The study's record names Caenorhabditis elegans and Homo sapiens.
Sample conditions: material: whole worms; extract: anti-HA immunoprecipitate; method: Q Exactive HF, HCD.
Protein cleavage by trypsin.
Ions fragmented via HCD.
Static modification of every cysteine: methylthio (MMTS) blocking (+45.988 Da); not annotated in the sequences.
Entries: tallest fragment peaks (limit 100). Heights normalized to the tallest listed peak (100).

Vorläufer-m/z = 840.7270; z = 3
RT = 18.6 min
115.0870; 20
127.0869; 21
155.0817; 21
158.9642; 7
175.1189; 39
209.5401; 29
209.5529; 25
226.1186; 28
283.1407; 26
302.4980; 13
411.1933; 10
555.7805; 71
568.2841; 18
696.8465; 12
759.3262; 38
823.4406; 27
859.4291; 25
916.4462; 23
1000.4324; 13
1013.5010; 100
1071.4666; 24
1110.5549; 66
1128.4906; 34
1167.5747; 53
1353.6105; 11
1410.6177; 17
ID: GESGNKGEPGSAGPQGPPGPSGEEGKR, probability 90%
Monoisotopic mass: 2519.1637 Da; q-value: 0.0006; Source protein: Collagen alpha-2(I) chain (COL1A2, P08123); Species: Homo sapiens; Precursor neutral mass: 2519.159 Da
Annotated peaks: 127.09 -> int(PG-CO) | 155.08 -> int(PG) | 175.12 -> y1 | 226.12 -> int(PQ) | 283.14 -> int(GPQ) | 555.78 -> y11++ | 696.85 -> y14++ | 759.33 -> b8 | 859.43 -> y8 | 916.45 -> y9 | 1000.43 -> b11 | 1013.50 -> y10 | 1071.47 -> b12 | 1110.55 -> y11 | 1128.49 -> b13 | 1167.57 -> y12 | 1353.61 -> b15 | 1410.62 -> b16